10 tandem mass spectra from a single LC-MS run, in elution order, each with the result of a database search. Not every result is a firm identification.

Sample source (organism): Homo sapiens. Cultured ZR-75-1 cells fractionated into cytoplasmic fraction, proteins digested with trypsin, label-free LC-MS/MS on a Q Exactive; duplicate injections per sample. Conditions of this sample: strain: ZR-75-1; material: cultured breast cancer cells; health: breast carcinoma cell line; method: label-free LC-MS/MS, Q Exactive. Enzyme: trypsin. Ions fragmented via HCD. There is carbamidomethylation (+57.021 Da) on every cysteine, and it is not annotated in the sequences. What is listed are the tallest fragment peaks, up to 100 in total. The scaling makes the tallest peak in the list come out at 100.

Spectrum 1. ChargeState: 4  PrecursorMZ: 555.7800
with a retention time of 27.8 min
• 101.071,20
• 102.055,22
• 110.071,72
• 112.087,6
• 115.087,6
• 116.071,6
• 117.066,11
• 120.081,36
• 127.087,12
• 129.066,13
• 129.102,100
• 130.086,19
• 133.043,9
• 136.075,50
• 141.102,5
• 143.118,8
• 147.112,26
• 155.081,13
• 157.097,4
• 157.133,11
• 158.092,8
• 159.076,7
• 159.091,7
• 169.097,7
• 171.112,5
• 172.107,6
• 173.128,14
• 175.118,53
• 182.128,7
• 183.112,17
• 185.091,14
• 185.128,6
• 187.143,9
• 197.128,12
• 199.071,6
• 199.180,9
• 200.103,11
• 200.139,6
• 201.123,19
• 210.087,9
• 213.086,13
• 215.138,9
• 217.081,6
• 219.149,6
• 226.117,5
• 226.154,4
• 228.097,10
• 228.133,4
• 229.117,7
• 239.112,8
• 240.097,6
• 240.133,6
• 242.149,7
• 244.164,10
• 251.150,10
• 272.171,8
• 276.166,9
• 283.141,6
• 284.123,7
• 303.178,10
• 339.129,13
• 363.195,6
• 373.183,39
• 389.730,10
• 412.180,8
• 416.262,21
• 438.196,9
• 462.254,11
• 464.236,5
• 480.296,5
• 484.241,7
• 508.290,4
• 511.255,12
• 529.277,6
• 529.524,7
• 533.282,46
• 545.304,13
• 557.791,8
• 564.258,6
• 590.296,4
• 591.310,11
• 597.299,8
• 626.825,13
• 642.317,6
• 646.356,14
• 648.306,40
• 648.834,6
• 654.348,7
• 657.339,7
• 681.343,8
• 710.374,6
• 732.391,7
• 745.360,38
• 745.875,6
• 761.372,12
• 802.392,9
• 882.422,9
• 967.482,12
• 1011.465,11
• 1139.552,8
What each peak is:
175.12,y1
276.17,y2
533.28,y4
648.31,y5
745.36,y6
373.18,y6^2
882.42,y7
1011.47,y8
1139.55,y9
626.83,y10^2
745.88,y12^2
158.09,y1-NH3
284.12,PDA internal
508.29,HLKE internal
101.07,immonium Q
102.06,immonium E
110.07,immonium H
112.09,immonium R-NH3
159.09,immonium W
Rank 1: [Acetyl]-M[Oxidation]AQEVLTHLKEHPDAWTR, 0.99
Mods: acetylation on the N-terminus and oxidation on M1
Elemental formula: C97H150N28O30S
Order not shown by the fragments: M1-L6, T7-H8, A15-W16

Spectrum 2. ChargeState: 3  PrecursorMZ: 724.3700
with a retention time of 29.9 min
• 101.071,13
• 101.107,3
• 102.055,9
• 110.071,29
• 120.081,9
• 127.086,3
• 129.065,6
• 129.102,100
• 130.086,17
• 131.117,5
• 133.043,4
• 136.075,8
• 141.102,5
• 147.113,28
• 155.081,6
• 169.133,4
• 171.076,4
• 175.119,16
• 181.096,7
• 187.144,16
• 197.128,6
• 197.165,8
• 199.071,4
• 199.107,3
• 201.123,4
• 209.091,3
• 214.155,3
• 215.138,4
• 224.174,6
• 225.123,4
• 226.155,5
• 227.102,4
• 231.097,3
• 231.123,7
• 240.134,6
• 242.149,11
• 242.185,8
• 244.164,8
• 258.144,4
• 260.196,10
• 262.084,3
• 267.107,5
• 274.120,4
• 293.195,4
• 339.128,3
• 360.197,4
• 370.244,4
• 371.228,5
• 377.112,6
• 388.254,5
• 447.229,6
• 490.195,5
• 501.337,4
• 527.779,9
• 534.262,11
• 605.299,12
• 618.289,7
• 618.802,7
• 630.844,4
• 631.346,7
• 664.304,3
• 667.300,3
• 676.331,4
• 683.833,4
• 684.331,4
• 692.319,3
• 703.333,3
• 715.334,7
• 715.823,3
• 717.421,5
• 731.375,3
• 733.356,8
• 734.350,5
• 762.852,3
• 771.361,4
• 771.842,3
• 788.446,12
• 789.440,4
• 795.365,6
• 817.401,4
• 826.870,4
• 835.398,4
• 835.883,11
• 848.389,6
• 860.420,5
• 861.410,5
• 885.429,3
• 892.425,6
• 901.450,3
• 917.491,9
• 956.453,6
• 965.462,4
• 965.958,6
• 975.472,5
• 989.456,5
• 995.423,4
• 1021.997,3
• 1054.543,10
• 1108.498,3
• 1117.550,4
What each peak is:
147.11,y1
260.20,y2
388.25,y3
501.34,y4
788.45,y7
917.49,y8
1054.54,y9
527.78,y9^2
965.46,y16^2
1022.00,y17^2
242.19,b2
618.29,b5
731.38,b6
860.42,b7
989.46,b8
1117.55,b9
771.36,b13^2
835.88,b14^2
892.43,b15^2
956.45,b16^2
129.10,y1-H2O
130.09,y1-NH3
370.24,y3-H2O
371.23,y3-NH3
224.17,b2-H2O
618.80,b10-H2O^2
762.85,b13-NH3^2
826.87,b14-H2O^2
101.11,a1
377.11,CTD internal
490.20,LCTD internal
101.07,immonium Q
102.06,immonium E
110.07,immonium H
133.04,immonium C(cam)
965.96,y16^2 iso1
Rank 1: KLCTDLEEKHEASEIQIK, 0.99
Mods: only the fixed ones
Elemental formula: C92H155N25O33S
Order not shown by the fragments: C3-D5, A12-S13

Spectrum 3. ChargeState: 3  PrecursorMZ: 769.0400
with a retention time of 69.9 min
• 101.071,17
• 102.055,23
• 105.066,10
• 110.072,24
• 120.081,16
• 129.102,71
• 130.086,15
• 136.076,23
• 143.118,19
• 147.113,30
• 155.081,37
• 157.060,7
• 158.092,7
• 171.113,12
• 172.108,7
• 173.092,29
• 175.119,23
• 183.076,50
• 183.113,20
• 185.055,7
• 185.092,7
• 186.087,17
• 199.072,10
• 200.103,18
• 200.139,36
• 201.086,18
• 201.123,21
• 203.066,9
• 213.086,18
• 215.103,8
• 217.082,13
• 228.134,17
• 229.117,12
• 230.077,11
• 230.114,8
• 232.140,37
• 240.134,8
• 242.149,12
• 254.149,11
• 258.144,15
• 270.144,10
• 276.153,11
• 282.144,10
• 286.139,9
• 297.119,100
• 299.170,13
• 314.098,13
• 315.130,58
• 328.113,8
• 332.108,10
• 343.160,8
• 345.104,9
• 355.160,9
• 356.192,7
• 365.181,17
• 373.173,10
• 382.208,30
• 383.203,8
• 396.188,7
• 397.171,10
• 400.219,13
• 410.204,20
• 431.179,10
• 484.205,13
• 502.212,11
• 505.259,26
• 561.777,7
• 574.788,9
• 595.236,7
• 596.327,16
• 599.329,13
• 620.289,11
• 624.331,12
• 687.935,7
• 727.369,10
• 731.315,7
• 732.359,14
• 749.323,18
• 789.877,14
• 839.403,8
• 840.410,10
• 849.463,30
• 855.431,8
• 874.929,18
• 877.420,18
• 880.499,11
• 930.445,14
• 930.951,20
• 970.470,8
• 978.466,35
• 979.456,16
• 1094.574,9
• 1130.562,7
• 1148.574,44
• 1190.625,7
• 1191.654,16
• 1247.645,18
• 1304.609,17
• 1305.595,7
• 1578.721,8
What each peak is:
147.11,y1
276.15,y2
505.26,y4
620.29,y5
749.32,y6
877.42,y7
978.47,y8
1148.57,y10
574.79,y10^2
1247.65,y11
624.33,y11^2
732.36,y13^2
1578.72,y14
789.88,y14^2
839.40,y15^2
874.93,y16^2
201.09,b2
315.13,b3
727.37,b7
129.10,y1-H2O
130.09,y1-NH3
258.14,y2-H2O
731.32,y6-H2O
1130.56,y10-H2O
930.45,y17-H2O^2
930.95,y17-NH3^2
183.08,b2-H2O
297.12,b3-H2O
410.20,b4-H2O
102.06,a1
173.09,a2
143.12,AV-CO internal
158.09,AN-CO internal
171.11,AV internal
185.06,DS-H2O internal
186.09,AN internal
199.07,SE-H2O internal
200.14,NI-CO internal
201.12,EV-CO internal
203.07,DS internal
215.10,VD internal
217.08,SE internal
228.13,NI internal
229.12,EV internal
230.11,TQ internal
286.14,AVD internal
299.17,ANI internal
314.10,DSE-H2O internal
332.11,DSE internal
355.16,KED-H2O internal
373.17,KED internal
101.07,immonium Q
Rank 1: EANIQ[Deamidated]AVDSEVGLTKEDTQEK, 0.95
Mods: deamidation on Q5
Elemental formula: C95H157N25O41
Order not shown by the fragments: E1-A2, I4-Q5, S9-E10, G12-L13, T18-Q19

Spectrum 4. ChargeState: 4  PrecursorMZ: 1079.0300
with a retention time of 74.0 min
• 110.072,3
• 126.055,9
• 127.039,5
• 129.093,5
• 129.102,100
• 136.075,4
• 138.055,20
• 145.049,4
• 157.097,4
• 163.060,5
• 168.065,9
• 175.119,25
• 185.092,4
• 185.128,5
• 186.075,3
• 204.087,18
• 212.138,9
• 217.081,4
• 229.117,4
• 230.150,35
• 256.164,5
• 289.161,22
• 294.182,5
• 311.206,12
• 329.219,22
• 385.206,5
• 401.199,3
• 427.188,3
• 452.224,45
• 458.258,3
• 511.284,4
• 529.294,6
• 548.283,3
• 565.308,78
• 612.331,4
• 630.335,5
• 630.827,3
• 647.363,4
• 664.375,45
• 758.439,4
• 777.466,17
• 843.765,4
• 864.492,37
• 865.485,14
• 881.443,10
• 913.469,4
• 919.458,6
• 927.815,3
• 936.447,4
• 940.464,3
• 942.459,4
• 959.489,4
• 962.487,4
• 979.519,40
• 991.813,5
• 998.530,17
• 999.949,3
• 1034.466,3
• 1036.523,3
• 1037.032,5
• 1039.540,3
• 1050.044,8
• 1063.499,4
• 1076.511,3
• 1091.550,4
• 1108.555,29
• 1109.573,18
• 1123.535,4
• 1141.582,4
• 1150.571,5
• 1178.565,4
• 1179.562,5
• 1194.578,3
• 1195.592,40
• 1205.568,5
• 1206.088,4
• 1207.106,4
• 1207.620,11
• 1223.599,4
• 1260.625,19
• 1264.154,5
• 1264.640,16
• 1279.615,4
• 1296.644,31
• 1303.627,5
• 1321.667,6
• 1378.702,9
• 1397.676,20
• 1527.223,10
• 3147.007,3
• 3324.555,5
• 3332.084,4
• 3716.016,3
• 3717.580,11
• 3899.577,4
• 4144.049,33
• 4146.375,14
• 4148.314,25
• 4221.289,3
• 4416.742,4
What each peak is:
175.12,y1
289.16,y2
452.22,y3
565.31,y4
664.38,y5
777.47,y6
864.49,y7
979.52,y8
1108.56,y9
1195.59,y10
1296.64,y11
1397.68,y12
1527.22,y26^2
230.15,b2
329.22,b3
458.26,b4
529.29,b5
630.34,b6
758.44,b7
1260.63,b12
630.83,b12^2
881.44,b16^2
959.49,b17^2
1264.15,b23^2
1321.67,b24^2
1378.70,b25^2
919.46,b25^3
1179.56,b32^3
548.28,y4-NH3
647.36,y5-NH3
962.49,y8-NH3
1091.55,y9-NH3
1178.57,y10-NH3
1279.62,y11-NH3
212.14,b2-H2O
311.21,b3-H2O
511.28,b5-H2O
612.33,b6-H2O
1050.04,b19-NH3^2
1141.58,b21-H2O^2
157.10,PS-CO internal
185.09,PS internal
217.08,SE internal
229.12,VE internal
401.20,VEAT internal
136.08,immonium Y
Rank 1: TKVEATKNETSAPFKERPTPSLNN[Deamidated]NCTTSEDSLVLYNR, 0.55 or TKVEATKNETSAPFKERPTPSLN[Deamidated]NNCTTSEDSLVLYNR, 0.35
The site of the modification is ambiguous.

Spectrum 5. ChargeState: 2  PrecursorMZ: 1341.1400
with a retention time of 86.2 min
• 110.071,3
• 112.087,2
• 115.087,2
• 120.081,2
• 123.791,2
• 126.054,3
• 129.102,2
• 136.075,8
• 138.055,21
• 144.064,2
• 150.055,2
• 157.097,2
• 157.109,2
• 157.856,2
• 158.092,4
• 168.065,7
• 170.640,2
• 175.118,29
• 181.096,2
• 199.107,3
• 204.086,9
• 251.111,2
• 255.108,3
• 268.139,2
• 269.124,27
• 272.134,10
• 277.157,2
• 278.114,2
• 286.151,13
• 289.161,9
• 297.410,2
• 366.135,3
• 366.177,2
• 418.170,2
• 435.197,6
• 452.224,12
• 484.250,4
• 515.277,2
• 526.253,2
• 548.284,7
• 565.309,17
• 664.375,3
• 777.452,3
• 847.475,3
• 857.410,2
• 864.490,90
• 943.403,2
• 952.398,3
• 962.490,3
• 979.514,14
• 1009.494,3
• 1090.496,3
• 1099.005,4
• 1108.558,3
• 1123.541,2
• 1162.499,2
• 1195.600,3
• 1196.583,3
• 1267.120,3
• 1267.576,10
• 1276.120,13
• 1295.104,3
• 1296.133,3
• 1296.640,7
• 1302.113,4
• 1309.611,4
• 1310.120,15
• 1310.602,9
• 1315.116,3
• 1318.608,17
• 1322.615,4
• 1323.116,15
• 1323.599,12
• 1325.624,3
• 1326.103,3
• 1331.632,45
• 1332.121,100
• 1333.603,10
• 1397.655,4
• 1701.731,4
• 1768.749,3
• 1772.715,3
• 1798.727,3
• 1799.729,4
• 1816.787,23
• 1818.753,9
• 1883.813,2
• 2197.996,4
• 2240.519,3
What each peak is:
175.12,y1
289.16,y2
452.22,y3
565.31,y4
664.38,y5
777.45,y6
864.49,y7
979.51,y8
1108.56,y9
1195.60,y10
1296.64,y11
1099.01,y19^2
1276.12,y22^2
286.15,b2
484.25,b4
1009.49,b9
1123.54,b10
1701.73,b15
1816.79,b16
952.40,b17^2
157.11,y1-H2O
158.09,y1-NH3
272.13,y2-NH3
435.20,y3-NH3
548.28,y4-NH3
847.48,y7-NH3
962.49,y8-NH3
1768.75,y15-NH3
1090.50,y19-NH3^2
1267.12,y22-H2O^2
1267.58,y22-NH3^2
268.14,b2-H2O
269.12,b2-NH3
366.18,b3-NH3
1799.73,b16-NH3
943.40,b17-H2O^2
1331.63,p-H2O^2
1332.12,p-NH3^2
181.10,PT-H2O internal
199.11,PT internal
278.11,YN internal
112.09,immonium R-NH3
136.08,immonium Y
Rank 1: ERPTPSLNNNCTTSEDSLVLYNR with an M+1 precursor, 0.90
Mods: only the fixed ones
Elemental formula: C110H178N34O42S
Order not shown by the fragments: P3-T4, P5-N9, C11-T12

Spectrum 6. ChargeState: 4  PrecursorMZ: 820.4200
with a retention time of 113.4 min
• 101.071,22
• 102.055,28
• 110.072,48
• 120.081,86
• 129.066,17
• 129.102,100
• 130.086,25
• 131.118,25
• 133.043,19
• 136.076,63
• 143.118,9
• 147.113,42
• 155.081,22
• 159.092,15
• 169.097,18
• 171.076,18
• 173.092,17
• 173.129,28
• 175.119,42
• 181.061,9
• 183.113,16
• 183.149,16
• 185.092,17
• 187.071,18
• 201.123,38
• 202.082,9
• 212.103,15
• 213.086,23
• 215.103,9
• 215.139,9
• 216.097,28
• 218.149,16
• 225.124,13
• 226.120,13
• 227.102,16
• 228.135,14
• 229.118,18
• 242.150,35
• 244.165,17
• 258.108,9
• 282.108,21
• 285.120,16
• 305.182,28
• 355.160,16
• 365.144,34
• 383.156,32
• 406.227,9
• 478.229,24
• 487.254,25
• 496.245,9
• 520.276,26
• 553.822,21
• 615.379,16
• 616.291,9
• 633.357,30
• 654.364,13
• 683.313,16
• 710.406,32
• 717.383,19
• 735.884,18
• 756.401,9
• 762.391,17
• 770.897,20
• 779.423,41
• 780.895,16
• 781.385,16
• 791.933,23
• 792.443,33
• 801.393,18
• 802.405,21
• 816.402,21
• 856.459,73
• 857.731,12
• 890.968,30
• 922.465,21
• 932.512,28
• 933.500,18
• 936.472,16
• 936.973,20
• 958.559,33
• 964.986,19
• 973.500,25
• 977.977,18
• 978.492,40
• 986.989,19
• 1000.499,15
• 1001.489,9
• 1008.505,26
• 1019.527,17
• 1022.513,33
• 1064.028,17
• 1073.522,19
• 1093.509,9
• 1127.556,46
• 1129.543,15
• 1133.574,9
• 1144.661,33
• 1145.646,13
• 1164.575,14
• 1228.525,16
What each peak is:
147.11,y1
218.15,y2
305.18,y3
406.23,y4
520.28,y5
633.36,y6
762.39,y7
932.51,y9
1019.53,y10
1133.57,y11
857.73,y23^3
242.15,b2
553.82,b9^2
710.41,b12^2
791.93,b13^2
856.46,b14^2
936.47,b15^2
986.99,b16^2
1022.51,b17^2
129.10,y1-H2O
130.09,y1-NH3
201.12,y2-NH3
802.41,y8-NH3
225.12,b2-NH3
977.98,b16-H2O^2
978.49,b16-NH3^2
1064.03,b18-H2O^2
1164.58,b20-H2O^2
101.07,immonium Q
102.06,immonium E
133.04,immonium C(cam)
136.08,immonium Y
936.97,b15^2 iso1
Rank 1: IQPLRVQRDEAIYECTATNSLGEINTSAK with an M+1 precursor, 0.90
Mods: only the fixed ones
Elemental formula: C138H229N41O49S
Order not shown by the fragments: I1-Q2, P3-V6, Q7-D9, E10-I12, L21-G22

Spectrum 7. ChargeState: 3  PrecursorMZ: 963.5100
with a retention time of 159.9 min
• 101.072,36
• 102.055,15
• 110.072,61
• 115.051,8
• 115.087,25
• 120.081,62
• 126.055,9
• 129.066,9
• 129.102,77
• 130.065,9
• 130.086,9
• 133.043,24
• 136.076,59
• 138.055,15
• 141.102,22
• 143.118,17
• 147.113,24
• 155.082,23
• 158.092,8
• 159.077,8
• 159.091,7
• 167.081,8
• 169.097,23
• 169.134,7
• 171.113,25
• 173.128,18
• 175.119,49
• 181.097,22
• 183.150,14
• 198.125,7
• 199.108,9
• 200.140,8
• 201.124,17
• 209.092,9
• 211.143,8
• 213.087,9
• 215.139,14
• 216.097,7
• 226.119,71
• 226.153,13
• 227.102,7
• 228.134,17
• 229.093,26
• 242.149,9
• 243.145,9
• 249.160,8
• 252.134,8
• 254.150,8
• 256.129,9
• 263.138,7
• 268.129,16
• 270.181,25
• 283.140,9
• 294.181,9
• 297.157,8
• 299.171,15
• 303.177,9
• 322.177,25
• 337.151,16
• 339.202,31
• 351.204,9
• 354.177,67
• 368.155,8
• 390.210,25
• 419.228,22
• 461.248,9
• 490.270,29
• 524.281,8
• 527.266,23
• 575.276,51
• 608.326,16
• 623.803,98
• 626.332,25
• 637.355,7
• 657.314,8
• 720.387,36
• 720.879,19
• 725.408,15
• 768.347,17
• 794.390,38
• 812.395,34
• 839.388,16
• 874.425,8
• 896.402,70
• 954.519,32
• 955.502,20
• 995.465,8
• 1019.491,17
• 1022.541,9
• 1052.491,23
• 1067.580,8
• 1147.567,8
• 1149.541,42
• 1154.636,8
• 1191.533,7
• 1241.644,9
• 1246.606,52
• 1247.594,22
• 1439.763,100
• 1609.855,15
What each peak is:
175.12,y1
303.18,y3
390.21,y4
527.27,y5
626.33,y6
725.41,y7
954.52,y9
1067.58,y10
1154.64,y11
1241.64,y12
1439.76,y14
720.39,y14^2
1609.86,y16
226.12,b2
339.20,b3
812.40,b8
158.09,y1-NH3
608.33,y6-H2O
209.09,b2-NH3
322.18,b3-NH3
419.23,b4-NH3
490.27,b5-NH3
794.39,b8-H2O
1019.49,b10-H2O
1147.57,b11-H2O
101.07,a1
198.13,a2
216.10,SAG internal
256.13,PAS internal
299.17,QIG internal
354.18,PQQ internal
524.28,PQQIG internal
110.07,immonium H
Rank 1: QPIPASSMPQQIGIPTSSLTQVVHSAGR with an M+1 precursor, 0.90
Mods: none
Elemental formula: C124H207N37O40S
Order not shown by the fragments: Q1-P2, P4-M8, P9-I12, G13-I14, P15-T16, T20-Q21, A26-G27

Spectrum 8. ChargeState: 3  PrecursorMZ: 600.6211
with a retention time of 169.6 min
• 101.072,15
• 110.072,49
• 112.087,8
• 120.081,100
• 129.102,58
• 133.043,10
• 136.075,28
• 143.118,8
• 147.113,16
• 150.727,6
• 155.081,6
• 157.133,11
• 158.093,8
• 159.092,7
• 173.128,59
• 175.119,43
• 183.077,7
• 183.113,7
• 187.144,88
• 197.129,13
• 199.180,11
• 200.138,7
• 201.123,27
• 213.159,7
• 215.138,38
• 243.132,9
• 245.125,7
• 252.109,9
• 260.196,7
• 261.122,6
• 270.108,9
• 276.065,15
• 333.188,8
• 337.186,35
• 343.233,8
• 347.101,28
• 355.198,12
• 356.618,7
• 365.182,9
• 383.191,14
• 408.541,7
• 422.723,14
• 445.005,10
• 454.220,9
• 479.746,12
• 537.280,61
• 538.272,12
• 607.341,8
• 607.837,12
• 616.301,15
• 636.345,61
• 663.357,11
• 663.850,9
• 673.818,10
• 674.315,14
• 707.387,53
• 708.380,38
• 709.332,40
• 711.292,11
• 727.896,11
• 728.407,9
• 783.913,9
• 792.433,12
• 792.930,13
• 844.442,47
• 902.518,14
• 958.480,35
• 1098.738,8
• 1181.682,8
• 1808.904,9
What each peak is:
175.12,y1
333.19,y3
537.28,y5
636.35,y6
707.39,y7
844.44,y8
422.72,y8^2
958.48,y9
479.75,y9^2
616.30,y11^2
673.82,y12^2
709.33,y13^2
183.08,b2
270.11,b3
383.19,b4
158.09,y1-NH3
245.13,y2-NH3
365.18,b4-H2O
155.08,a2
355.20,a4
173.13,SL-CO internal
183.11,SL-H2O internal
201.12,SL internal
252.11,NH internal
276.07,DC internal
347.10,ADC internal
101.07,immonium Q
110.07,immonium H
112.09,immonium R-NH3
120.08,immonium F
133.04,immonium C(cam)
674.32,y12^2 iso1
Rank 1: [Gln->pyro-Glu]-QASLADCLNHAVGFASR, 0.99
Mods: cyclisation to pyroglutamate on the N-terminus
Elemental formula: C76H118N24O25S
Order not shown by the fragments: Q1-A2, C7-L8, G13-F14, A15-S16

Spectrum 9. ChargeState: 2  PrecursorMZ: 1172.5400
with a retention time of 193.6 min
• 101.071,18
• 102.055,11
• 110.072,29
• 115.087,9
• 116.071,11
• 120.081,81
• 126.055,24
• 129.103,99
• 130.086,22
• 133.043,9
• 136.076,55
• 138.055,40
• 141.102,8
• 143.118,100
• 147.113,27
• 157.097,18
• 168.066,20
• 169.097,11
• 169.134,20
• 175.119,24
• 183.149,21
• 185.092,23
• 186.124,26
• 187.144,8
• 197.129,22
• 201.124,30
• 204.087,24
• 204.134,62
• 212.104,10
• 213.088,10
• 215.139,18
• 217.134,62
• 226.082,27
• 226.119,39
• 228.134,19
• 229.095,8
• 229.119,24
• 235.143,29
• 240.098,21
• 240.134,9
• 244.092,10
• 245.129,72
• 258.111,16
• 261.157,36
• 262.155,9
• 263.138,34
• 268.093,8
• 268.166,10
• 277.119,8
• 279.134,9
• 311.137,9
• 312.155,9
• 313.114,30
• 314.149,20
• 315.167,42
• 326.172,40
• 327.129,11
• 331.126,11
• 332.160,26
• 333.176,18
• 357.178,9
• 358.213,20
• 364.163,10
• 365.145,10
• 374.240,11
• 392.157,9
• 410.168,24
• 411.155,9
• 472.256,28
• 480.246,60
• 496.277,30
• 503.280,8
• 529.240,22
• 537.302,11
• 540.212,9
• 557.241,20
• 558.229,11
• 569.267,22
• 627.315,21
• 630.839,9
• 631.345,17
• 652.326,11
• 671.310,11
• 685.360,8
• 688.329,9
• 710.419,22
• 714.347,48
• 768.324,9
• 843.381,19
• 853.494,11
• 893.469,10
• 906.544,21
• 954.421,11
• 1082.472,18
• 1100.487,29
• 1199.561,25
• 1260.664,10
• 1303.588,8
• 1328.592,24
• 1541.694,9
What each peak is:
147.11,y1
204.13,y2
333.18,y3
480.25,y4
627.32,y5
714.35,y6
843.38,y7
1100.49,y9
1199.56,y10
1328.59,y11
1541.69,y13
244.09,b2
331.13,b3
688.33,b6
129.10,y1-H2O
130.09,y1-NH3
186.12,y2-H2O
315.17,y3-H2O
954.42,y8-NH3
1082.47,y9-H2O
226.08,b2-H2O
313.11,b3-H2O
410.17,b4-H2O
411.16,b4-NH3
557.24,b5-H2O
671.31,b6-NH3
102.06,a1
314.15,SPF-H2O internal
332.16,SPF internal
357.18,VEQ internal
358.21,PFL internal
472.26,PFLN internal
101.07,immonium Q
120.08,immonium F
Rank 1: ENSPFLNNVEVEQESFFEGK with an M+1 precursor, 0.40 or ENSPFLN[Deamidated]NVEVEQESFFEGK, 0.40 or ENSPFLNN[Deamidated]VEVEQESFFEGK, 0.10

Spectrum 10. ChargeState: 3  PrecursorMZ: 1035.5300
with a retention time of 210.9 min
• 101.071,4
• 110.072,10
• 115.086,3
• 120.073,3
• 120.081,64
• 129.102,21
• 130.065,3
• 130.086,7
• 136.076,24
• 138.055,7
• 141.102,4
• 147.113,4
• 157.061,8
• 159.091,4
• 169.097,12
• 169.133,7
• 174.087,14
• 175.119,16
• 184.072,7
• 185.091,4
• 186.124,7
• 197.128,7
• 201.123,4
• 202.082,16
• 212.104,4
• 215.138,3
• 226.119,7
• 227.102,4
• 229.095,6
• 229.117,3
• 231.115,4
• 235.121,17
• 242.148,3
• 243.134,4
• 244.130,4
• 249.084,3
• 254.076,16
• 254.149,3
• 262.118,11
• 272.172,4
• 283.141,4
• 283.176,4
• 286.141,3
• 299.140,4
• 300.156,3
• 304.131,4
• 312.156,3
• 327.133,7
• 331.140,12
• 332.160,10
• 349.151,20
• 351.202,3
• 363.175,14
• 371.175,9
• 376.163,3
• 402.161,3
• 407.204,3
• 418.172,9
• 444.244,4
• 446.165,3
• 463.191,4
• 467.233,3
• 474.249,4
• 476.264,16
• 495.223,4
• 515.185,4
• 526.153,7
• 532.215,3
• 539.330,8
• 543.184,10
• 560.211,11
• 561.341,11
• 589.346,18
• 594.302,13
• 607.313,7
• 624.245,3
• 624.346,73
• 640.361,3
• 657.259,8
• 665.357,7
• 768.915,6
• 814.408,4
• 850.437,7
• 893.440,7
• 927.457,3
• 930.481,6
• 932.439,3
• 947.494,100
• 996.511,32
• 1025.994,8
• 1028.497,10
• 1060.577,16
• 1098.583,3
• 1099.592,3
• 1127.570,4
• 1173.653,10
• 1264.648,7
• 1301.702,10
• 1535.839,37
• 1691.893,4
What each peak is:
175.12,y1
624.35,y6
850.44,y8
947.49,y9
474.25,y9^2
1060.58,y10
1173.65,y11
1301.70,y12
1535.84,y14
1691.89,y16
1098.58,y20^2
202.08,b2
349.15,b3
463.19,b4
1127.57,b20^2
607.31,y6-NH3
930.48,y9-NH3
184.07,b2-H2O
331.14,b3-H2O
446.17,b4-NH3
560.21,b5-NH3
657.26,b6-NH3
174.09,a2
141.10,PA-CO internal
169.10,PA internal
169.13,VP-CO internal
185.09,PS internal
197.13,VP internal
212.10,NP internal
215.14,LE-CO internal
227.10,PE internal
229.10,NN internal
242.15,QL internal
243.13,LE internal
254.15,GVP internal
262.12,FN internal
283.14,NPA internal
286.14,EGV internal
299.14,YY-CO internal
300.16,LEG internal
327.13,YY internal
332.16,PAY internal
363.18,PHQ internal
376.16,FNN internal
476.26,PHQL internal
495.22,PAYY internal
589.35,PHQLL internal
101.07,immonium Q
110.07,immonium H
120.08,immonium F
136.08,immonium Y
Rank 1: NSFNNPAYYVLEGVPHQLLPPEPPSPAR with an M+1 precursor, 0.90
Mods: none
Elemental formula: C143H211N37O41
Order not shown by the fragments: N1-S2, N5-Y8, Y9-E12, G13-V14, P15-H16, P21-E22, P23-A27